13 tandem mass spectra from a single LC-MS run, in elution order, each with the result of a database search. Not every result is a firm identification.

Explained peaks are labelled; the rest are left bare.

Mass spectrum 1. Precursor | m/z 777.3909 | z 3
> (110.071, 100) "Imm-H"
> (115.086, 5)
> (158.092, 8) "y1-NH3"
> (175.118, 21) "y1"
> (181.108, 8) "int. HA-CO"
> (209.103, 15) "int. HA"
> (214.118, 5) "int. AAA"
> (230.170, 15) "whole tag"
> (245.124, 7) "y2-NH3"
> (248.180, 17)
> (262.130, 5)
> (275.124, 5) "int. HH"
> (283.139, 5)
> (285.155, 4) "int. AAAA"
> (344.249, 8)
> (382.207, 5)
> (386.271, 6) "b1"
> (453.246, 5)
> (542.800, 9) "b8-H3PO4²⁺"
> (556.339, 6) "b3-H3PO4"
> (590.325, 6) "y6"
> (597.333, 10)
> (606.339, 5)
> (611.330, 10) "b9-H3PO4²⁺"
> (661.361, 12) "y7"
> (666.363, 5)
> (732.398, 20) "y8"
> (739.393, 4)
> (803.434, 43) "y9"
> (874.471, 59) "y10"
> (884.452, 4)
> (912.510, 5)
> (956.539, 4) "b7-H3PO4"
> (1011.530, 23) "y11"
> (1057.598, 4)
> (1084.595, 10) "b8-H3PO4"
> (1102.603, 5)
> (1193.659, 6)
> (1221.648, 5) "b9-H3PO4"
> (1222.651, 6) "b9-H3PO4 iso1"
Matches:
#1 [TMT6plex]-RTS[Phospho]LGTEQHHAAAAASVASR (weak)
#2 [TMT6plex]-RT[Phospho]SLGTEQHHAAAAASVASR (very weak)
#3 [TMT6plex]-RTSLGT[Phospho]EQHHAAAAASVASR (very weak)
The peaks do not settle the modification site.
Species: Homo sapiens

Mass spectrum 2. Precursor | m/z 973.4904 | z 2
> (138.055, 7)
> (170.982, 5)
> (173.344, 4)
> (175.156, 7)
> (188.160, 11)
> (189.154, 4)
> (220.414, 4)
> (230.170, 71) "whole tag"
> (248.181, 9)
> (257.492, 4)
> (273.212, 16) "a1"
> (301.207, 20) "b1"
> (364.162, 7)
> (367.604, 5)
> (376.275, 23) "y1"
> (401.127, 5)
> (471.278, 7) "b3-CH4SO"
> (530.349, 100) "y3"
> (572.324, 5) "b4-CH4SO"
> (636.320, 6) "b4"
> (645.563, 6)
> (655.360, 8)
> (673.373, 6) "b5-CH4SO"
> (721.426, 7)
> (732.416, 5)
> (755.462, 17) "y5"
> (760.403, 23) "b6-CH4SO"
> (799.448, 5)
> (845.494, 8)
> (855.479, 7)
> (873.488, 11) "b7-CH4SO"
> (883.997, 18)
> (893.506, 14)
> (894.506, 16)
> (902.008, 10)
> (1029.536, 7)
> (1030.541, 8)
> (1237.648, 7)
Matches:
#1 [TMT6plex]-AM[Oxidation]STTSISS[Phospho]PQPGK[TMT6plex] (weak)
#2 [TMT6plex]-AM[Oxidation]STT[Phospho]SISSPQPGK[TMT6plex] (very weak)
#3 [TMT6plex]-AM[Oxidation]STTS[Phospho]ISSPQPGK[TMT6plex] (very weak)
#4 [TMT6plex]-AM[Oxidation]STTSIS[Phospho]SPQPGK[TMT6plex] (very weak)
The peaks do not settle the modification site.
Species: Homo sapiens

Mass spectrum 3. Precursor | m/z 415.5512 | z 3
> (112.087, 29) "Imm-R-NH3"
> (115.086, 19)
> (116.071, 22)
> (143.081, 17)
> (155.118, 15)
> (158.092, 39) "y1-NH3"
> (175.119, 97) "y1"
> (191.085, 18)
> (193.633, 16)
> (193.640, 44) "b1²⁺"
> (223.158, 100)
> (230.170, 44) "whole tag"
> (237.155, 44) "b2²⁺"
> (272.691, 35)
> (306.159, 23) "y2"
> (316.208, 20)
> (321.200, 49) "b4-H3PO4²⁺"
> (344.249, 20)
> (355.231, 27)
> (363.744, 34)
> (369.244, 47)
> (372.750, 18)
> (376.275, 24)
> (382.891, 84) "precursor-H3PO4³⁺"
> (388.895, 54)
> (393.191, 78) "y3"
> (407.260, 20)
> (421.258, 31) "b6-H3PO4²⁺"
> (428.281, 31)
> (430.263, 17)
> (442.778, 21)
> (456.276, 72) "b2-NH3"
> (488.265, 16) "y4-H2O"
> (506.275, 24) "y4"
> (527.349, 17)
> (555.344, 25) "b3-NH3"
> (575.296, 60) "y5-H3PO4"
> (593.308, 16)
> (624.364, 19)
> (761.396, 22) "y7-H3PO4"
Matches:
#1 [TMT6plex]-RSVS[Phospho]LSMR (very strong)
Elemental formula: C45[13C]4H91N15[15N]O17PS | Monoisotopic mass: 1243.6311 Da | Species: Homo sapiens

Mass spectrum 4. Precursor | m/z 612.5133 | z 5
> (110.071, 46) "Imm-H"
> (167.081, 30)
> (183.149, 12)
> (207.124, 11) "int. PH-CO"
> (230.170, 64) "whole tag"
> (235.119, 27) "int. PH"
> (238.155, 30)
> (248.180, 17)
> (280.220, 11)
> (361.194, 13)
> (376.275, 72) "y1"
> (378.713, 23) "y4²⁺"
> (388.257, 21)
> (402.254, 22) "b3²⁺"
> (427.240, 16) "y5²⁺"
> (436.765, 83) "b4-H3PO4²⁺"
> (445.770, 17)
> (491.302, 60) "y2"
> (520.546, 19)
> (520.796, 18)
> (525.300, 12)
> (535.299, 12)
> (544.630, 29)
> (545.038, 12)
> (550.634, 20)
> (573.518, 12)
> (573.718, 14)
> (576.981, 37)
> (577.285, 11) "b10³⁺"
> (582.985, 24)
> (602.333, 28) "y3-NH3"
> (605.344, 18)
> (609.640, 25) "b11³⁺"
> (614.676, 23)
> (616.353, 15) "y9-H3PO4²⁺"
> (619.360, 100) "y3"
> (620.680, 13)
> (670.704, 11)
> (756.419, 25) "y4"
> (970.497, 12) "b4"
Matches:
#1 [TMT6plex]-K[TMT6plex]SES[Phospho]PFRETEPLVS[Phospho]PHQDK[TMT6plex] (strong)
#2 [TMT6plex]-K[TMT6plex]SESPFRET[Phospho]EPLVS[Phospho]PHQDK[TMT6plex] (very weak)
The peaks do not settle the modification site.
Elemental formula: C120[13C]12H213N30[15N]3O45P2 | Monoisotopic mass: 3057.5182 Da | Species: Homo sapiens

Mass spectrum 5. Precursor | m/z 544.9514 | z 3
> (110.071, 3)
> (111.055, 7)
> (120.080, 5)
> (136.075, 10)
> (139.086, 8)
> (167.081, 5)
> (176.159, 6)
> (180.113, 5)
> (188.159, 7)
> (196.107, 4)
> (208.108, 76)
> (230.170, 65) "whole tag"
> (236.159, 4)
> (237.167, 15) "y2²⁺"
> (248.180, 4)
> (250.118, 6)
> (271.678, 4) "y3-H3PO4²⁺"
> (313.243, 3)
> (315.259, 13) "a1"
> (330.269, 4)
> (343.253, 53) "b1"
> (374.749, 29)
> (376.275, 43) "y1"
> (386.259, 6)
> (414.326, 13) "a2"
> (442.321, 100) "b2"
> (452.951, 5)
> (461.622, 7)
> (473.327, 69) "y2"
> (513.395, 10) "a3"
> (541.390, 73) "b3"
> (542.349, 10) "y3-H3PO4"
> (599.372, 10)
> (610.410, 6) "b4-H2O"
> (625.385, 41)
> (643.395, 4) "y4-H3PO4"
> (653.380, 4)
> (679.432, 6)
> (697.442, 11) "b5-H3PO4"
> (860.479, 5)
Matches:
#1 [TMT6plex]-LVVSS[Phospho]PTS[Phospho]PK[TMT6plex] (moderate)
#2 [TMT6plex]-LVVS[Phospho]SPTS[Phospho]PK[TMT6plex] (very weak)
The peaks do not settle the modification site.
Species: Homo sapiens

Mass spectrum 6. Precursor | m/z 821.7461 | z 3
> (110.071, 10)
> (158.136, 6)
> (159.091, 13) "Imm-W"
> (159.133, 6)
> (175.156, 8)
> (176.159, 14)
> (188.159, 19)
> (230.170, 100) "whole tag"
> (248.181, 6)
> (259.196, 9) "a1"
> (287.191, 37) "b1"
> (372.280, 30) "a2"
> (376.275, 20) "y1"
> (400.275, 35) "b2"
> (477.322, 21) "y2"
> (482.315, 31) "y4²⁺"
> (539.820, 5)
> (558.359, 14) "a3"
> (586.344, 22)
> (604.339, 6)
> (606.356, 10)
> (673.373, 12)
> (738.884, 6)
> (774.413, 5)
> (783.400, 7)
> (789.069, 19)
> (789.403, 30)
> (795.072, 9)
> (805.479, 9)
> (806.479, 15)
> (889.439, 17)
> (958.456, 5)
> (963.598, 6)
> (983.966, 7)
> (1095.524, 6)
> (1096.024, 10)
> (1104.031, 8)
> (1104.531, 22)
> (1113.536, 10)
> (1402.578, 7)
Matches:
#1 [TMT6plex]-GLWSTDS[Phospho]AEEDK[TMT6plex]ETK[TMT6plex] (weak)
#2 [TMT6plex]-GLWST[Phospho]DSAEEDK[TMT6plex]ETK[TMT6plex] (very weak)
#3 [TMT6plex]-GLWS[Phospho]TDSAEEDK[TMT6plex]ETK[TMT6plex] (very weak)
The peaks do not settle the modification site.
Species: Homo sapiens

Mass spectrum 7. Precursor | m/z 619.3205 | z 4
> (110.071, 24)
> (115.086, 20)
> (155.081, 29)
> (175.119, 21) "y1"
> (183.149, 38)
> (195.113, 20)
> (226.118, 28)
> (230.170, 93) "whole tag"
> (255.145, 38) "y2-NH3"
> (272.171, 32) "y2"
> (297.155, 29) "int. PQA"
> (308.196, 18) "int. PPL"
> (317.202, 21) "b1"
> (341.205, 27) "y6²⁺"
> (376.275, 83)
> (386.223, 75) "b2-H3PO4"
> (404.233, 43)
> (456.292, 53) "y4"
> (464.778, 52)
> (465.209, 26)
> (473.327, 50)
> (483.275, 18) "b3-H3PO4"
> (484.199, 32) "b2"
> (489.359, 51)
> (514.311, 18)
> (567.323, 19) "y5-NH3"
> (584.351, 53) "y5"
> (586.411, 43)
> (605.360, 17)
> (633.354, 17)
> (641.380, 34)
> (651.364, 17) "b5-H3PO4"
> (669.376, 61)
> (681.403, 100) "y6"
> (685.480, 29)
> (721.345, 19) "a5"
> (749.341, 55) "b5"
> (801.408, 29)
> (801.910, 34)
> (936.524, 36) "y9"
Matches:
#1 [TMT6plex]-SS[Phospho]PPAPPLPPGSGSPGTPQALPR (weak)
#2 [TMT6plex]-SSPPAPPLPPGSGS[Phospho]PGTPQALPR (very weak)
#3 [TMT6plex]-SSPPAPPLPPGS[Phospho]GSPGTPQALPR (very weak)
The peaks do not settle the modification site.
Species: Homo sapiens

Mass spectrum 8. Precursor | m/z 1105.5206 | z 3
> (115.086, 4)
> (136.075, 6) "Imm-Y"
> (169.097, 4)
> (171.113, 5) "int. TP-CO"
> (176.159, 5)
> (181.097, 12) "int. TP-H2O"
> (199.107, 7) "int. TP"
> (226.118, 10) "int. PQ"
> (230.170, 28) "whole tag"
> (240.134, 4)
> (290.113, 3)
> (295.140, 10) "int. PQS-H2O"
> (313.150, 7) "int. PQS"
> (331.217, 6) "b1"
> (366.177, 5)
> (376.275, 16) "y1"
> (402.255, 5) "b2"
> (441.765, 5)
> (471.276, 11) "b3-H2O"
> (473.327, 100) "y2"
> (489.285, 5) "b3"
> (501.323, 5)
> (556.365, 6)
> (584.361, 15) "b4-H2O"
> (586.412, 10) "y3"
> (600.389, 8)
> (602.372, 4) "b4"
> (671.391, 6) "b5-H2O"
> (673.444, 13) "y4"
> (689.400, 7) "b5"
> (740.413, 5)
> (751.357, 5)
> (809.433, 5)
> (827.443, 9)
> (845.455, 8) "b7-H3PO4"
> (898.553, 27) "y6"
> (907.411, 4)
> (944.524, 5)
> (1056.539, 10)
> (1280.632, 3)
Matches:
#1 [TMT6plex]-TASISSS[Phospho]PSEGTPTVGSYGC[Carbamidomethyl]T[Phospho]PQSLPK[TMT6plex] (very weak)
#2 [TMT6plex]-TASISSS[Phospho]PSEGT[Phospho]PTVGSYGC[Carbamidomethyl]TPQSLPK[TMT6plex] (very weak)
#3 [TMT6plex]-TASISS[Phospho]SPSEGTPTVGSYGC[Carbamidomethyl]T[Phospho]PQSLPK[TMT6plex] (very weak)
#4 [TMT6plex]-TASISS[Phospho]SPSEGT[Phospho]PTVGSYGC[Carbamidomethyl]TPQSLPK[TMT6plex] (very weak)
The peaks do not settle the modification site.

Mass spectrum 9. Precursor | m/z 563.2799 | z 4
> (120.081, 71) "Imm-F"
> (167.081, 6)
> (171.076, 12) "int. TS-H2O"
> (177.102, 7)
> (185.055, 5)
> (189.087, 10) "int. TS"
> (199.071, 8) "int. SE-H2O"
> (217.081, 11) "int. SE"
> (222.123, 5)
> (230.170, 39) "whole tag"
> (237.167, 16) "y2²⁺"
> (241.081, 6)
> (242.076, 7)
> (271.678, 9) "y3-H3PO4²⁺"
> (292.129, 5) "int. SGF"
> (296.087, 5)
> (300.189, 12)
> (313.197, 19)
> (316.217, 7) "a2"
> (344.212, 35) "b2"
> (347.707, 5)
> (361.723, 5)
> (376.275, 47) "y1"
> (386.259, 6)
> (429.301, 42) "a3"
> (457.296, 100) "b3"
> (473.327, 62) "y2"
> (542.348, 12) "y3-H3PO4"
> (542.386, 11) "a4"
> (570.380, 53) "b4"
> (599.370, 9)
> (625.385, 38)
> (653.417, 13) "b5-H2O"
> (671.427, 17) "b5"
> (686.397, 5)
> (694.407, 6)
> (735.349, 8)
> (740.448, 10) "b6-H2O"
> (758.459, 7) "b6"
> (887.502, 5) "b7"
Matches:
#1 [TMT6plex]-GGLLTSEEDSGFSTS[Phospho]PK[TMT6plex] (strong)
Elemental formula: C88[13C]8H155N20[15N]2O37P | Monoisotopic mass: 2249.0870 Da | Species: Homo sapiens

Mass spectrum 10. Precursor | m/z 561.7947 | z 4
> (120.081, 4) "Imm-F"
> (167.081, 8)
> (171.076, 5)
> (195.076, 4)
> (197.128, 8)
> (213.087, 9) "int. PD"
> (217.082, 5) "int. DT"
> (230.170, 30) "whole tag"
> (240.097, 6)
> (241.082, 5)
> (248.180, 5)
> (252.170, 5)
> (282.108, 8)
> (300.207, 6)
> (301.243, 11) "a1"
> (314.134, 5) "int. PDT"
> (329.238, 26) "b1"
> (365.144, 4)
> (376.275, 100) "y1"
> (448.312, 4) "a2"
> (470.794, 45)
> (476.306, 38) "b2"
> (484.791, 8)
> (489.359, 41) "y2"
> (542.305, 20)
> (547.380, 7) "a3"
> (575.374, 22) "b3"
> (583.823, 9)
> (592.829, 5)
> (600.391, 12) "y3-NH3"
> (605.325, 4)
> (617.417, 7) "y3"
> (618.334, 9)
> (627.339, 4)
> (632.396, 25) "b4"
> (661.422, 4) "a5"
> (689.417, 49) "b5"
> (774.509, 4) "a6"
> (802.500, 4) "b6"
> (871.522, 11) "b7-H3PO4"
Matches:
#1 [TMT6plex]-VFVGGLS[Phospho]PDTSEEQIK[TMT6plex] (very strong)
Elemental formula: C91[13C]8H161N20[15N]2O34P | Monoisotopic mass: 2243.1492 Da | Species: Homo sapiens

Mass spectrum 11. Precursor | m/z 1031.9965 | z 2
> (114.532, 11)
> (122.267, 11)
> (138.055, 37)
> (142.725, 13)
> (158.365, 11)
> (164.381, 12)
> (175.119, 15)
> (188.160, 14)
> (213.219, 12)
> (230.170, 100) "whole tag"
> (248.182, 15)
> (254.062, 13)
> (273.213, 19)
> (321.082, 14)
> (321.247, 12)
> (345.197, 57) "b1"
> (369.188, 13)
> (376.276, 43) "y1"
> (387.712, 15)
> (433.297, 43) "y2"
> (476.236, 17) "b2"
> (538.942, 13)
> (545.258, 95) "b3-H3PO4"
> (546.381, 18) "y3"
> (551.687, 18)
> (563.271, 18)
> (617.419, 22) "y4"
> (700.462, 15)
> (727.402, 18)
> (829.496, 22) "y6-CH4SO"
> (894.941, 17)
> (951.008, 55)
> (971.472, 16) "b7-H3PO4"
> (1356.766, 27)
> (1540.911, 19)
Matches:
#1 [TMT6plex]-DMS[Phospho]PLSETEM[Oxidation]ALGK[TMT6plex] (weak)
#2 [TMT6plex]-DMSPLS[Phospho]ETEM[Oxidation]ALGK[TMT6plex] (weak)
#3 [TMT6plex]-DMSPLSET[Phospho]EM[Oxidation]ALGK[TMT6plex] (very weak)
The peaks do not settle the modification site.
Species: Homo sapiens

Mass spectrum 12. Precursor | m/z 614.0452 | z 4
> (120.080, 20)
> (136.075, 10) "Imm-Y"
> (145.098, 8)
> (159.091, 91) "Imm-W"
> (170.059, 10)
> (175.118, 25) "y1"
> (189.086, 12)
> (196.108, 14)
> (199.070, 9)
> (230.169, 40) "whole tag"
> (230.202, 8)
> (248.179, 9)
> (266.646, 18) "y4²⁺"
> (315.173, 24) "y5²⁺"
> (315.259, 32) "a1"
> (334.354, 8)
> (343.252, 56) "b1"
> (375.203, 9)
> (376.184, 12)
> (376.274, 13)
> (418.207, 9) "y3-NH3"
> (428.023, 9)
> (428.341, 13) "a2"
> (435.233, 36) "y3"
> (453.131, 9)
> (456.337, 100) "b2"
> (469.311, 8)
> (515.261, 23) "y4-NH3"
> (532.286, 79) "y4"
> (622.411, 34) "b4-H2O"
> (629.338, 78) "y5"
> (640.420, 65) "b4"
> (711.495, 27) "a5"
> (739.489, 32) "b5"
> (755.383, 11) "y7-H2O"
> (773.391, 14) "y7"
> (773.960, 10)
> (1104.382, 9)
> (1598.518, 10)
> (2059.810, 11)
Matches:
#1 [TMT6plex]-LLPSVWS[Phospho]ESEDGAGSPPPYR (weak)
#2 [TMT6plex]-LLPSVWSES[Phospho]EDGAGSPPPYR (very weak)
#3 [TMT6plex]-LLPSVWSESEDGAGS[Phospho]PPPYR (very weak)
The peaks do not settle the modification site.
Species: Homo sapiens

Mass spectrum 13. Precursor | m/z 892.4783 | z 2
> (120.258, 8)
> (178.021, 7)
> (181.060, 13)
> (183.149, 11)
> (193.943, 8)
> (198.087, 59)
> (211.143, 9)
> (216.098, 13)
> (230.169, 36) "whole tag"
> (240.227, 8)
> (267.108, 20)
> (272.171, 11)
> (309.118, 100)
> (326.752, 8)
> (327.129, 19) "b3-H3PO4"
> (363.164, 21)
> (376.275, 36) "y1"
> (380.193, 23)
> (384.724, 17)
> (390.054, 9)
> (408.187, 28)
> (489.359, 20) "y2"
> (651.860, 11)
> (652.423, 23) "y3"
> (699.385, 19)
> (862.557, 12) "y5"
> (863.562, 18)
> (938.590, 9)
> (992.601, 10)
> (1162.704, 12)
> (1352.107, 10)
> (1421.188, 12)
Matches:
#1 [Acetyl]-S[Phospho]SQVVGIEPLYIK[TMT6plex] (weak)
#2 [Acetyl]-SS[Phospho]QVVGIEPLYIK[TMT6plex] (very weak)
The peaks do not settle the modification site.
Species: Homo sapiens

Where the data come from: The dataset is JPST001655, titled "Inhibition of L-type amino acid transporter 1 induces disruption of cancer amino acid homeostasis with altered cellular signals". Biological source: Homo sapiens. Sample conditions: material: biliary tract cancer cells; strain: KKU-213; time: 30 min; extract: Fe(III)-IMAC phosphopeptide enrichment. Protease: trypsin. Instrument of acquisition: Q Exactive.